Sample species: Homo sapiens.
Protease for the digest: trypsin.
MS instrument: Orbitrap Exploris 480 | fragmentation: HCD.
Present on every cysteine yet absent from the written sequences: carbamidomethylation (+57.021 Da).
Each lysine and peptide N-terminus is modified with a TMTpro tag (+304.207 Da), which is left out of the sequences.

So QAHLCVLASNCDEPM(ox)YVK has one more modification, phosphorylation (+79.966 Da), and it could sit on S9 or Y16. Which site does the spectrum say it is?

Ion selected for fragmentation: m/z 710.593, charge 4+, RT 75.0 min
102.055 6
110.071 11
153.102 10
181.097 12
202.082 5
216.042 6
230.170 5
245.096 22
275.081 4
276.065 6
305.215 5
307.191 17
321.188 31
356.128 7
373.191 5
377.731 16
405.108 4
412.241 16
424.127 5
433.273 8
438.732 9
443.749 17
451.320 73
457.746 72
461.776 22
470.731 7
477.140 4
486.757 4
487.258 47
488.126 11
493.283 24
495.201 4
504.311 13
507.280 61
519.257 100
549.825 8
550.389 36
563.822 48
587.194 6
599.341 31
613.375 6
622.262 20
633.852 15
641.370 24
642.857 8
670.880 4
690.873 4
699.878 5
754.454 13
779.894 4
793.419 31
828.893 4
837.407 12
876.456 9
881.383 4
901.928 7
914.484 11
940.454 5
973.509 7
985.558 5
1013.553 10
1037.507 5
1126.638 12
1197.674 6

The modification is located at Y16, i.e. QAHLCVLASNCDEPM(ox)Y(ph)VK. On the basis of y5++ at 519.257, y3+ at 793.419 and b12++ at 837.407, the site that fits is Y16, not S9.

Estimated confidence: 99%
Matched peaks: E immonium (102.055) | H immonium (110.071) | SN internal (202.082) | Y(ph) immonium (216.042) | PM(ox) internal (245.096) | NC internal (275.081) | CD internal (276.065) | tag ion (305.215) | b3++ (321.188) | LCV internal (373.191) | b4++ (377.731) | CDE internal (405.108) | b1+ (433.273) | y4-CH4SO++ (438.732) | y1+ (451.320) | b5++ (457.746) | y4++ (470.731) | SNCD internal (477.140) | y5-CH4SO++ (487.258) | PM(ox)Y(ph) internal (488.126) | b2+ (504.311) | b6++ (507.280) | y5++ (519.257) | y2+ (550.389) | b7++ (563.822) | PM(ox)Y(ph)V internal (587.194) | b8++ (599.341) | a3+ (613.375) | b9-H2O++ (633.852) | b3+ (641.370) | b9++ (642.857) | b10-H2O++ (690.873) | b10++ (699.878) | b4+ (754.454) | b11++ (779.894) | y3+ (793.419) | b12-NH3++ (828.893) | b12++ (837.407) | y4-CH4SO+ (876.456) | b13++ (901.928) | b5+ (914.484) | y4+ (940.454) | y5-CH4SO+ (973.509) | a6+ (985.558) | b6+ (1013.553) | y5+ (1037.507) | b7+ (1126.638) | b8+ (1197.674)